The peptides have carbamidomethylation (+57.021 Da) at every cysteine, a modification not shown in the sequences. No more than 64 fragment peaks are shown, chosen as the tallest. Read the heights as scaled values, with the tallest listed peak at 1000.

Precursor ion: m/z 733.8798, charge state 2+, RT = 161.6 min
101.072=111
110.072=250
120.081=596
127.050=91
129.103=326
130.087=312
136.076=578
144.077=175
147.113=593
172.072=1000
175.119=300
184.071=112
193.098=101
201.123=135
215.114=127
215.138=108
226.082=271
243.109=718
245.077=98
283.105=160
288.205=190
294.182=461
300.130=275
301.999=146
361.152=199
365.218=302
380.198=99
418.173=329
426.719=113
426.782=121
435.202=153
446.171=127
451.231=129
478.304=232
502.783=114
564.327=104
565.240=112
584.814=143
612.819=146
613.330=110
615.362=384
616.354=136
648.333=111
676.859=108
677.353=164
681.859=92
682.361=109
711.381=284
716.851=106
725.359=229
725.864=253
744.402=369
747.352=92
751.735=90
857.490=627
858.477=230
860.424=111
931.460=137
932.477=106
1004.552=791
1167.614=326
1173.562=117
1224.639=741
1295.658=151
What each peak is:
y1 +K: 147.113
y2 +F: 294.182
y3 +A: 365.218
y4 +L: 478.304
y5 +H: 615.362
y6 +E: 744.402
y7 +L: 857.490
y8 +F: 1004.552
y8²⁺: 502.783
y9 +Y: 1167.614
y10 +G: 1224.639
y10²⁺: 612.819
y12²⁺ +GA: 676.859
b2 +NG: 172.072
b3 +A: 243.109
b4 +G: 300.130
b11: 1173.562
y1-H2O: 129.103
y1-NH3: 130.087
b3-NH3: 226.082
b4-NH3: 283.105
b5-NH3: 446.171
a2: 144.077
a3: 215.114
p-NH3²⁺: 725.359
int EHLA: 451.231
Imm-H: 110.072
Imm-F: 120.081
Imm-Y: 136.076
p-NH3²⁺+i: 725.864
What it could be: {"NGAGYFLEHLAFK": "very strong"}
PTMs: none
Theoretical neutral mass: 1465.7354 Da
Error: +6.6 ppm
Bond coverage: 12 of 12
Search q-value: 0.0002
Protein: Cytochrome b-c1 complex subunit 1, mitochondrial (UQCRC1, P31930)
Protein positions: 87-99
Neutral mass: 1465.745 Da
Cleavage: one end was not made by the enzyme

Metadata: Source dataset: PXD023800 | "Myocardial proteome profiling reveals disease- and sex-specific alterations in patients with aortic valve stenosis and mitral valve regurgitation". The specimen is from Homo sapiens. Sample details: run type: pooled QC; method: Q Exactive HF-X, label-free data-dependent acquisition, unfractionated. The proteins had been digested by trypsin. The peptide ions were fragmented by HCD.